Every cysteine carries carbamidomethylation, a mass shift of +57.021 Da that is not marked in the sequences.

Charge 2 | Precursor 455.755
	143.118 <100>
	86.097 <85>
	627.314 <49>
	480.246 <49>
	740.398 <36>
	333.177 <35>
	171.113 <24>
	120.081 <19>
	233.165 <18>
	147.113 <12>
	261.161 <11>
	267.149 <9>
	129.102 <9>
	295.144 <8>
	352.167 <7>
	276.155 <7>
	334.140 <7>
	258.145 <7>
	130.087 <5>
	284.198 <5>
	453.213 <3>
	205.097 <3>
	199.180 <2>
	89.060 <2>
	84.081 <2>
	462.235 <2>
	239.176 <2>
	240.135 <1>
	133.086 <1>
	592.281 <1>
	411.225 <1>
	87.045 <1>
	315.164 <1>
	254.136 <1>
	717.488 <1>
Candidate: GLLFFGEK
Match confidence: secure, 99%
Modifications: none
Chemical formula: C45H67N9O11
Explained intensity: 97%
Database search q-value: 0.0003
Measured neutral mass: 909.495 Da
Ion assignments: a2 at 143.12 | immonium L/I at 86.10 | y5 at 627.31 | y4 at 480.25 | y6 at 740.40 | y3 at 333.18 | b2 at 171.11 | immonium F at 120.08 | internal LF-CO at 233.17 | y1 at 147.11 | internal LF at 261.16 | internal FF-CO at 267.15 | y1-H2O at 129.10 | internal FF at 295.14 | internal FFG at 352.17 | y2 at 276.16 | internal FGE at 334.14 | y2-H2O at 258.15 | y1-NH3 at 130.09 | b3 at 284.20 | internal FG at 205.10 | immonium K-NH3 at 84.08 | y4-H2O at 462.24 | y3-H2O at 315.16

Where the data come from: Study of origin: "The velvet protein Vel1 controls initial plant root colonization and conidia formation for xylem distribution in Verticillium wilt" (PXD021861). The material is from Verticillium dahliae JR2. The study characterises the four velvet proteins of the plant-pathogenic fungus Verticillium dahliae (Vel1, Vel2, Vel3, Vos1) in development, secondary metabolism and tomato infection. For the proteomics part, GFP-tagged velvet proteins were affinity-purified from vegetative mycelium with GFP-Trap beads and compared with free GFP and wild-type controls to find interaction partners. Conditions of this sample: strain: JR2; material: mycelium; medium: potato dextrose medium; time: 72 h growth; extract: GFP-Trap affinity pull-down. The proteins underwent trypsin digestion. Data acquired on Q Exactive HF. These are deconvoluted peaks, so an ion of higher charge, the precursor included, can appear at its 1+ m/z.